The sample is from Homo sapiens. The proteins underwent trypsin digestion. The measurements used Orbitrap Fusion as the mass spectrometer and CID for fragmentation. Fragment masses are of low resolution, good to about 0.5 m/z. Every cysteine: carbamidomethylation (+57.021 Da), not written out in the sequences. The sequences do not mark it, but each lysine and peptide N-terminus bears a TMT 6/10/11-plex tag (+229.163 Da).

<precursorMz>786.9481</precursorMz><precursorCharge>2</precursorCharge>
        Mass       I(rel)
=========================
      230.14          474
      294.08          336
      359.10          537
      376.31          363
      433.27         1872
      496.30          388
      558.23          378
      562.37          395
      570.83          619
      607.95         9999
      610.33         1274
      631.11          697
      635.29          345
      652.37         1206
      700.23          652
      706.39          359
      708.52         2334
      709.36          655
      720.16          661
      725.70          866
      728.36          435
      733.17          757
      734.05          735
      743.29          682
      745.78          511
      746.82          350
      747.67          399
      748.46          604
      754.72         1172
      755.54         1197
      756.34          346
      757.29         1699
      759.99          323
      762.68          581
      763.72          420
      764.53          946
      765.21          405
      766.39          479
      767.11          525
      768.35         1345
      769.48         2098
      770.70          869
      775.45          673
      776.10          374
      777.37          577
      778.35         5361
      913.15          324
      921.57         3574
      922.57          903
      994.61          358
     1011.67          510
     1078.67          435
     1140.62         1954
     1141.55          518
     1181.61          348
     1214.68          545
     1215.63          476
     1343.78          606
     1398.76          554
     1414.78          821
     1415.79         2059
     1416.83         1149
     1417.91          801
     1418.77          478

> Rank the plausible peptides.
EHRPVYEGK
Assignment confidence: very high, 99%
Other candidates: none close

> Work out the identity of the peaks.
376.31 [y1]; 433.27 [y2]; 562.37 [y3]; 921.57 [y6]; 1214.68 [y8]; 607.95 [y8^2+]; 496.30 [b2]; 652.37 [b3]; 1011.67 [b6]; 1140.62 [b7]; 635.29 [b3-NH3]; 994.61 [b6-NH3]; 778.35 [parent-H2O^2+]; 922.57 [y6 M+1]; 1141.55 [b7 M+1]; 1215.63 [y8 M+1]

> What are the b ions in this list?
b2, b3, b6 and b7.

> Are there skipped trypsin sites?
None present.

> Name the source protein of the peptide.
Formin-like protein 3 (FMNL3, Q8IVF7), residues 981 to 989.